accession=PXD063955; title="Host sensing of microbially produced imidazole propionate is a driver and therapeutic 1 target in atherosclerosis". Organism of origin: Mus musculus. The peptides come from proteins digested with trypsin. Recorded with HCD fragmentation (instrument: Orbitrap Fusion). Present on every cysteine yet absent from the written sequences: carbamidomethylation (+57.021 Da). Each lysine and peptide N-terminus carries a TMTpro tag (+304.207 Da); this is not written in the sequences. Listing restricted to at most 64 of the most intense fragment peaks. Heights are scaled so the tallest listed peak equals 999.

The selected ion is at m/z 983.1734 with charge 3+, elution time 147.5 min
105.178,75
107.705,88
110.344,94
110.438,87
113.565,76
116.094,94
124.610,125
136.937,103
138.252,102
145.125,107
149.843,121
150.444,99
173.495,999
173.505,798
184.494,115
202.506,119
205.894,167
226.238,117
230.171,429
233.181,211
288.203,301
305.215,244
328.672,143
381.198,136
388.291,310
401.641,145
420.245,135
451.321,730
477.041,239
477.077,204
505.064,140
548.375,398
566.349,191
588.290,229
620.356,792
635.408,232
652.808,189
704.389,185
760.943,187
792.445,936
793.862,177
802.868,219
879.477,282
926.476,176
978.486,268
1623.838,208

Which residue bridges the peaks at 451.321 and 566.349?
The residue mass of aspartate (D) is 115.027, which matches the gap of 115.028.

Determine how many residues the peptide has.
Peptide length = 17 residues.

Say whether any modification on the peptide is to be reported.
No reportable modification.

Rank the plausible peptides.
NSWKDPALCCDLSPEDK, probability 99%

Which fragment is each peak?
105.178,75 n/a
107.705,88 n/a
110.344,94 n/a
110.438,87 n/a
113.565,76 n/a
116.094,94 n/a
124.610,125 n/a
136.937,103 n/a
138.252,102 n/a
145.125,107 n/a
149.843,121 n/a
150.444,99 n/a
173.495,999 n/a
173.505,798 n/a
184.494,115 n/a
202.506,119 n/a
205.894,167 n/a
226.238,117 n/a
230.171,429 n/a
233.181,211 n/a
288.203,301 n/a
305.215,244 whole tag
328.672,143 n/a
381.198,136 n/a
388.291,310 n/a
401.641,145 n/a
420.245,135 n/a
451.321,730 y1
477.041,239 n/a
477.077,204 n/a
505.064,140 n/a
548.375,398 n/a
566.349,191 y2
588.290,229 n/a
620.356,792 b5(2+)
635.408,232 n/a
652.808,189 n/a
704.389,185 n/a
760.943,187 b8(2+)
792.445,936 y4
793.862,177 n/a
802.868,219 n/a
879.477,282 y5
926.476,176 n/a
978.486,268 b11(2+)
1623.838,208 n/a